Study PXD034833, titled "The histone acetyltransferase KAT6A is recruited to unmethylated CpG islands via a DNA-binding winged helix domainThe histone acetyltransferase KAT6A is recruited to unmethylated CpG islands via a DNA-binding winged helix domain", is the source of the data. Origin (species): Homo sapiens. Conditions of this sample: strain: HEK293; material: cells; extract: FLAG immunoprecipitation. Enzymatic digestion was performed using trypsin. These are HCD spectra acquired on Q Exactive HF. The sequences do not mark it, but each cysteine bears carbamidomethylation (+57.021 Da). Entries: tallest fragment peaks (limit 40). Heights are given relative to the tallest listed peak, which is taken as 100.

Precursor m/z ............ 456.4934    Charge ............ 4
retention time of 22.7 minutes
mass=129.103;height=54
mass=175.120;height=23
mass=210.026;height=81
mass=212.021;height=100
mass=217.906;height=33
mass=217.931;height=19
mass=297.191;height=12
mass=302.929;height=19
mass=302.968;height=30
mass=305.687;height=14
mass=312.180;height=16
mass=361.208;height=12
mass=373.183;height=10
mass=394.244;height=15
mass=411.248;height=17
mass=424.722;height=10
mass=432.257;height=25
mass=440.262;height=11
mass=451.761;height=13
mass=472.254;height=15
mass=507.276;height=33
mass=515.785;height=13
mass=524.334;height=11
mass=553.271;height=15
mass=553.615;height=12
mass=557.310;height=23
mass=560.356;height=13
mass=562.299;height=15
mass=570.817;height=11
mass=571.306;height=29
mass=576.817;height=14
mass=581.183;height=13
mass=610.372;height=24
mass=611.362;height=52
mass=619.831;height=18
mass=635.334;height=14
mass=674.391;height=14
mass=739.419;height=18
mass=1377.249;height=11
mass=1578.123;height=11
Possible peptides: {"LQHGTQQQDLNKKER": "confident"}
Modifications: none | Formula: C75H127N27O26 | Calculated mass: 1821.9446 Da | Error: -0.0 ppm | Bond coverage: 8 of 14 | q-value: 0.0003 | From protein: Telomeric repeat-binding factor 1 (TERF1, P54274) | Location: 326-340 | Observed mass: 1821.944 Da | Residues whose order the peaks leave open: L1-Q7
Peak identities:
175.120: y1
432.257: y3
560.356: y4
674.391: y5
394.244: y6^2
451.761: y7^2
515.785: y8^2
507.276: b13^3
570.817: y9-H2O^2
571.306: y9-NH3^2
635.334: y10-NH3^2